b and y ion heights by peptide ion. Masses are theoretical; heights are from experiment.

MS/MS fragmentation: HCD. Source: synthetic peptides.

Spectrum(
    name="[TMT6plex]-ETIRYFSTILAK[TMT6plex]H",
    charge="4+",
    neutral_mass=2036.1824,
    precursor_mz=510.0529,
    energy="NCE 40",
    ms2={156.077: (999, "y1+"), 257.171: (100, "y2++"), 292.690: (90, "y3++"), 349.232: (50, "y4++"), 359.213: (60, "b1+"), 365.226: (110, "b4++"), 405.774: (10, "y5++"), 446.758: (50, "b5++"), 460.260: (80, "b2+"), 499.813: (10, "y7++"), 513.335: (260, "y2+"), 520.292: (60, "b6++"), 563.808: (150, "b7++"), 573.345: (40, "b3+"), 584.372: (240, "y3+"), 614.332: (539, "b8++"), 628.045: (220, "b12+++"), 670.874: (220, "b9++"), 697.456: (110, "y4+"), 727.416: (120, "b10++"), 762.935: (80, "b11++"), 1227.657: (40, "b8+"), 1340.741: (20, "b9+")}
)

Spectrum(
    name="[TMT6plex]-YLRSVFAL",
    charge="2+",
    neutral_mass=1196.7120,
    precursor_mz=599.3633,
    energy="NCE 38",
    ms2={132.102: (698, "y1+"), 203.139: (867, "y2+"), 350.207: (108, "y3+"), 375.229: (530, "b4++"), 393.234: (493, "b1+"), 424.763: (481, "b5++"), 449.276: (12, "y4+"), 498.297: (999, "b6++"), 506.318: (313, "b2+"), 533.816: (867, "b7++"), 662.419: (72, "b3+"), 692.409: (144, "y6+"), 749.451: (48, "b4+"), 805.493: (229, "y7+"), 848.519: (132, "b5+"), 995.588: (132, "b6+"), 1066.625: (48, "b7+")}
)

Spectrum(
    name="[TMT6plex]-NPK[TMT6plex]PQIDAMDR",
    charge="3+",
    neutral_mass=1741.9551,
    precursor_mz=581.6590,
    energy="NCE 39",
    ms2={175.119: (999, "y1+"), 290.146: (30, "y2+"), 344.213: (629, "b1+"), 399.766: (559, "b3++"), 421.186: (30, "y3+"), 441.266: (40, "b2+"), 473.227: (20, "y8++"), 492.223: (699, "y4+"), 512.321: (250, "b5++"), 568.863: (70, "b6++"), 607.250: (80, "y5+"), 626.377: (679, "b7++"), 651.856: (50, "y9++"), 661.895: (180, "b8++"), 700.382: (549, "y10++"), 720.334: (60, "y6+"), 727.416: (30, "b9++"), 784.929: (260, "b10++"), 798.524: (30, "b3+"), 848.393: (20, "y7+"), 945.446: (300, "y8+"), 1399.756: (10, "y10+")}
)

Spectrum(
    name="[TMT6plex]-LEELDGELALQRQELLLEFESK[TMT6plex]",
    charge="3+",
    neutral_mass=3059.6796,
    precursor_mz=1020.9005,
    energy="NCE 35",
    ms2={343.254: (592, "b1+"), 376.276: (999, "y1+"), 463.308: (493, "y2+"), 472.297: (333, "b2+"), 547.818: (456, "y7++"), 592.350: (148, "y3+"), 601.339: (395, "b3+"), 714.424: (296, "b4+"), 739.419: (444, "y4+"), 798.943: (185, "b12++"), 810.962: (99, "y11++"), 829.450: (851, "b5+"), 868.461: (321, "y5+"), 886.472: (234, "b6+"), 927.494: (284, "b14++"), 931.533: (148, "y13++"), 967.051: (222, "y14++"), 981.545: (407, "y6+"), 1023.593: (222, "y15++"), 1040.578: (296, "b16++"), 1094.630: (493, "y7+"), 1097.120: (160, "b17++"), 1116.625: (863, "y17++"), 1128.599: (259, "b8+"), 1161.641: (284, "b18++"), 1199.636: (345, "b9+"), 1207.714: (419, "y8+"), 1230.681: (148, "y19++"), 1295.202: (148, "y20++"), 1299.697: (234, "b20++"), 1312.720: (173, "b10+"), 1359.724: (123, "y21++")}
)

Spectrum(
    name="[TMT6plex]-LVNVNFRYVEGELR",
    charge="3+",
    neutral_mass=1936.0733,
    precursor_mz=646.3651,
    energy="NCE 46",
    ms2={175.119: (999, "y1+"), 288.203: (539, "y2+"), 343.254: (380, "b1+"), 442.323: (240, "b2+"), 474.267: (190, "y4+"), 536.827: (50, "b7++"), 556.366: (400, "b3+"), 603.310: (110, "y5+"), 618.359: (20, "b8++"), 655.434: (100, "b4+"), 667.893: (20, "b9++"), 702.378: (110, "y6+"), 732.414: (50, "b10++"), 760.925: (20, "b11++"), 769.477: (100, "b5+"), 825.446: (30, "b12++"), 865.441: (120, "y7+"), 916.545: (20, "b6+"), 1495.765: (20, "y12+")}
)

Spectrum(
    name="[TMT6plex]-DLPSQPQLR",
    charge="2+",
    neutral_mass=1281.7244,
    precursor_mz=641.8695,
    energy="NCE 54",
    ms2={175.119: (260, "y1+"), 288.203: (40, "y2+"), 321.190: (20, "y5++"), 345.197: (999, "b1+"), 458.281: (340, "b2+"), 513.314: (40, "y4+"), 555.334: (40, "b3+"), 642.366: (30, "b4+")}
)

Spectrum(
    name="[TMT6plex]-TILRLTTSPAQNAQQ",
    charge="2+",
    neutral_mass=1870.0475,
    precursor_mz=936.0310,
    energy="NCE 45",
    ms2={147.076: (420, "y1+"), 275.135: (57, "y2+"), 331.218: (988, "b1+"), 444.302: (999, "b2+"), 514.837: (57, "b7++"), 557.386: (613, "b3+"), 558.353: (136, "b8++"), 606.879: (102, "b9++"), 642.398: (216, "b10++"), 706.427: (204, "b11++"), 713.487: (159, "b4+"), 763.449: (91, "b12++"), 826.571: (23, "b5+"), 927.619: (23, "b6+"), 1028.667: (45, "b7+"), 1115.699: (102, "b8+"), 1212.751: (57, "b9+"), 1283.788: (102, "b10+"), 1411.847: (23, "b11+"), 1525.890: (34, "b12+")}
)

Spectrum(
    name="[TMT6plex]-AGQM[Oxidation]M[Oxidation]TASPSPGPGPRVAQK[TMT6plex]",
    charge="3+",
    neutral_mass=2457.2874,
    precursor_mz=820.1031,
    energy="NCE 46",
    ms2={301.207: (689, "b1+"), 358.229: (799, "b2+"), 376.276: (509, "y1+"), 486.287: (999, "b3+"), 504.334: (280, "y2+"), 541.338: (350, "y8++"), 575.371: (500, "y3+"), 618.375: (519, "y10++"), 633.323: (70, "b4+"), 661.891: (50, "y11++"), 674.440: (310, "y4+"), 710.417: (430, "y12++"), 753.933: (110, "y13++"), 789.452: (370, "y14++"), 839.976: (90, "y15++"), 927.594: (60, "y6+"), 987.011: (50, "y17++"), 1081.668: (110, "y8+"), 1138.689: (40, "y9+"), 1235.742: (150, "y10+"), 1322.774: (60, "y11+"), 1419.827: (120, "y12+")}
)

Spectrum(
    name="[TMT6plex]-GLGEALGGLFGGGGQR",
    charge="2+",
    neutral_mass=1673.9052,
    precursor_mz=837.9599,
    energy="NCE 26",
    ms2={175.119: (440, "y1+"), 287.192: (330, "b1+"), 303.178: (40, "y2+"), 360.199: (60, "y3+"), 400.276: (759, "b2+"), 417.220: (60, "y4+"), 457.297: (190, "b3+"), 531.263: (320, "y6+"), 586.340: (999, "b4+"), 657.377: (589, "b5+"), 678.332: (240, "y7+"), 694.868: (50, "y15++"), 770.461: (889, "b6+"), 791.416: (130, "y8+"), 827.482: (280, "b7+"), 848.437: (220, "y9+"), 884.504: (210, "b8+"), 905.459: (879, "y10+"), 997.588: (390, "b9+"), 1018.543: (330, "y11+"), 1089.580: (559, "y12+"), 1144.656: (310, "b10+"), 1218.623: (80, "y13+"), 1258.699: (90, "b12+"), 1275.644: (400, "y14+"), 1315.721: (70, "b13+"), 1372.742: (90, "b14+"), 1388.728: (90, "y15+"), 1500.801: (190, "b15+")}
)

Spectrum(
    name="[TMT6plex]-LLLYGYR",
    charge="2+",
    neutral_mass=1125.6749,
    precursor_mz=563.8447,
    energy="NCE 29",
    ms2={175.119: (889, "y1+"), 343.254: (679, "b1+"), 395.204: (60, "y3+"), 456.338: (509, "b2+"), 558.267: (210, "y4+"), 569.422: (839, "b3+"), 671.351: (390, "y5+"), 732.486: (559, "b4+"), 784.435: (849, "y6+"), 789.507: (999, "b5+"), 952.570: (639, "b6+")}
)

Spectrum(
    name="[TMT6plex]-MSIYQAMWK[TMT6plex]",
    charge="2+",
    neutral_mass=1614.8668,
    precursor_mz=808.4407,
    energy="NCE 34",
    ms2={361.211: (709, "b1+"), 376.276: (999, "y1+"), 448.243: (919, "b2+"), 561.327: (829, "b3+"), 562.355: (929, "y2+"), 693.396: (639, "y3+"), 724.390: (619, "b4+"), 764.433: (749, "y4+"), 852.449: (789, "b5+"), 892.491: (470, "y5+"), 923.486: (759, "b6+"), 1054.526: (579, "b7+"), 1055.555: (869, "y6+"), 1168.639: (200, "y7+"), 1240.606: (160, "b8+"), 1255.671: (490, "y8+")}
)

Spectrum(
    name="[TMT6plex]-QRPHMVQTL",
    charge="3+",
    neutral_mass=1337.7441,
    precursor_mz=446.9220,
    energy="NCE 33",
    ms2={132.102: (270, "y1+"), 233.150: (180, "y2+"), 374.724: (390, "b4++"), 440.245: (699, "b5++"), 489.779: (939, "b6++"), 553.808: (999, "b7++"), 604.332: (160, "b8++"), 879.482: (30, "b5+"), 978.550: (40, "b6+")}
)